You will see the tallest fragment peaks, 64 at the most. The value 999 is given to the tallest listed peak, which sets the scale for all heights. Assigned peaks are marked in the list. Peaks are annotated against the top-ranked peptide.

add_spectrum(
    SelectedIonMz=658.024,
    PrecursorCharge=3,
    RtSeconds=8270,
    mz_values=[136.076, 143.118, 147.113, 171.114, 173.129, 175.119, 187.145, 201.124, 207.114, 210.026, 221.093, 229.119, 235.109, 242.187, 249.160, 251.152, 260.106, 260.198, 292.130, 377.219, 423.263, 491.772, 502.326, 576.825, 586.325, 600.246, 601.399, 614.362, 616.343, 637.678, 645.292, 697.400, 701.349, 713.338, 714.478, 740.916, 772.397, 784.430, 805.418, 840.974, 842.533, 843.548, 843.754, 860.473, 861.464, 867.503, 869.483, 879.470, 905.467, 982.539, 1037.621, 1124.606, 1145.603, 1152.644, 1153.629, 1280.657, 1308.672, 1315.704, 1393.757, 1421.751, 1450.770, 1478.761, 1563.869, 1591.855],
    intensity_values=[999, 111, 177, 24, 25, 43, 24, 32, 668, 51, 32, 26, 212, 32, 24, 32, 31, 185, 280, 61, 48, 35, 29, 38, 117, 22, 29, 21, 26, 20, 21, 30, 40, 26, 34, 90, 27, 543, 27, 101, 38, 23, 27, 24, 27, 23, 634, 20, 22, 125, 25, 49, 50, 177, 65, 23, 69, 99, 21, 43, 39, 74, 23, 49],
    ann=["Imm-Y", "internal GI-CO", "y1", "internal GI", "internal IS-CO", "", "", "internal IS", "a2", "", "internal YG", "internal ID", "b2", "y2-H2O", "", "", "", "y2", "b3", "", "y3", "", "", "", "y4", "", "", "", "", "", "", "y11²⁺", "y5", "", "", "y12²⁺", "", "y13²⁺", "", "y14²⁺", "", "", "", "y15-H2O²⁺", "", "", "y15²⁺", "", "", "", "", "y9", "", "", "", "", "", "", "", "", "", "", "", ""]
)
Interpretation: AYGISSIRPNVIDYYLK (confident)
Modifications: none
Chemical formula: C92H142N22O26
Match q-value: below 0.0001
Residues whose order the peaks leave open: A1-Y2, I7-R8, P9-I12

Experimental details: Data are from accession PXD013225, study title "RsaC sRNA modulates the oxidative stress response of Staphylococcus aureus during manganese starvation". Sampled organism(s): Staphylococcus aureus. Sample conditions: material: cytoplasmic proteins; method: label-free nanoLC-MS/MS. Enzyme: trypsin.